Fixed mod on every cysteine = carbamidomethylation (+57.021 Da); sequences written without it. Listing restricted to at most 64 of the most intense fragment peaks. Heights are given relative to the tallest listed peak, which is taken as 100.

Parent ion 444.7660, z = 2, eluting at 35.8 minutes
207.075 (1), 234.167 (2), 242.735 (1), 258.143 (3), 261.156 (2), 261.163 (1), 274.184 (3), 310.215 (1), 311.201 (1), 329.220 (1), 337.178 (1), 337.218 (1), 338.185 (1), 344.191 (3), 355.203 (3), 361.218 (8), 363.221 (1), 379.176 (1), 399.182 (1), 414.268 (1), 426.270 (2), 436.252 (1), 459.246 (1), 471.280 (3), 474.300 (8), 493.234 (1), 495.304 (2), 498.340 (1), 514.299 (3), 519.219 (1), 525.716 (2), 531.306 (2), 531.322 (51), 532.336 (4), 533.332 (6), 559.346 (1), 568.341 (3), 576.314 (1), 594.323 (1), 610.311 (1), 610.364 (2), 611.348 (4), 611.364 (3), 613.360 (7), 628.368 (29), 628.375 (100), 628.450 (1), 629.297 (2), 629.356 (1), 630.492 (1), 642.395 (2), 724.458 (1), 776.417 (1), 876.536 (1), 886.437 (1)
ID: FLPGLSVR (confidence 0.99)
Modified residues: none; Error: -6.1 ppm; Intensity explained: 65%; Bonds covered: 5 of 7; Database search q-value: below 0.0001; Observed mass: 887.517 Da; Termini: one end was not made by the enzyme
Ions assigned: 628.375 y6 | 531.322 y5 | 361.218 y3 | 474.300 y4 | 611.348 y6-NH3 | 258.143 GLS internal | 274.184 y2 | 344.191 y3-NH3 | 514.299 y5-NH3 | 261.156 b2 | 610.364 y6-H2O | 436.252 parent-NH3^2+

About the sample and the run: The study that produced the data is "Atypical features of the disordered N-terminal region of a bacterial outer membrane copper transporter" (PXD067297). Sample: Caulobacter vibrioides NA1000. The sample: strain: NA1000; medium: PYE. Proteolysis: trypsin. Measurements were performed with timsTOF Pro as the instrument.